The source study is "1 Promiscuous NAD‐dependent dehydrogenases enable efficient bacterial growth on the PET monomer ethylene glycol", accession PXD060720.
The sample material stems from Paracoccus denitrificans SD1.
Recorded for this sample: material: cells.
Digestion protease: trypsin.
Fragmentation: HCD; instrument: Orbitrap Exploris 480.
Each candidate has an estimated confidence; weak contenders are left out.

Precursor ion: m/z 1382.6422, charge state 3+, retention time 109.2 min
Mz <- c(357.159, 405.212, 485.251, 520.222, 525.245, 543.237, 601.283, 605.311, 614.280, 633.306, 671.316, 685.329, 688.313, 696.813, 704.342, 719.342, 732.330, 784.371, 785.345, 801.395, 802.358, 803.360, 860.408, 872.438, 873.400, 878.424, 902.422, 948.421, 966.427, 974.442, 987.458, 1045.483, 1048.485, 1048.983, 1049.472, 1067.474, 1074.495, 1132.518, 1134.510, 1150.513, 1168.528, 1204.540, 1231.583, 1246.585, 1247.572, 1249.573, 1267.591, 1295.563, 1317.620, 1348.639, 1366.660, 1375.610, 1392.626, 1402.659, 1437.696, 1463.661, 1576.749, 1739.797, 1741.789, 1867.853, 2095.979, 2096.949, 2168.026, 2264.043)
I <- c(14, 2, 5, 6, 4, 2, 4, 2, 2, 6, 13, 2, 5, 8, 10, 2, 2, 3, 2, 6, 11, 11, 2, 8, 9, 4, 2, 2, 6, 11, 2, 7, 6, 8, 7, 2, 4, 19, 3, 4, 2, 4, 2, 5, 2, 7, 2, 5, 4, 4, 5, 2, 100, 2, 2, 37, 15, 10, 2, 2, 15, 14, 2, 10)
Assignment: LEETGAMAYTTVVAATASDPAPMQYLAPYSATAMGEYFR
Confidence: 0.99
Other contenders: n/a
PTMs: none | Calculated monoisotopic mass: 4144.9108 Da | Matched intensity: 83% | Backbone bonds with an ion: 24 of 38 | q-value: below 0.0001 | Organism: Paracoccus denitrificans | Stretches of unproven order: L1-A6, A15-D19, P20-A21, P22-M23, G35-E36, Y37-R39
Identified fragments:
357.159,internal PMQ
405.212,internal QYL
485.251,y3
520.222,internal PMQY
601.283,b6
633.306,internal PMQYL
671.316,y5
688.313,y12-NH3²⁺
696.813,y12²⁺
704.342,internal PMQYLA
732.330,b7
785.345,b8-H2O
802.358,y6
803.360,b8
873.400,y7
948.421,b9-H2O
966.427,b9
974.442,y8
1045.483,y9
1048.485,y18²⁺
1048.983,y18²⁺ isotope
1049.472,b10-H2O
1067.474,b10
1132.518,y10
1150.513,b11-H2O
1168.528,b11
1249.573,b12-H2O
1267.591,b12
1295.563,y11
1348.639,b13-H2O
1366.660,b13
1375.610,y12-NH3
1392.626,y12
1437.696,b14
1463.661,y13
1576.749,y14
1739.797,y15
1867.853,y16
2095.979,y18
2264.043,y20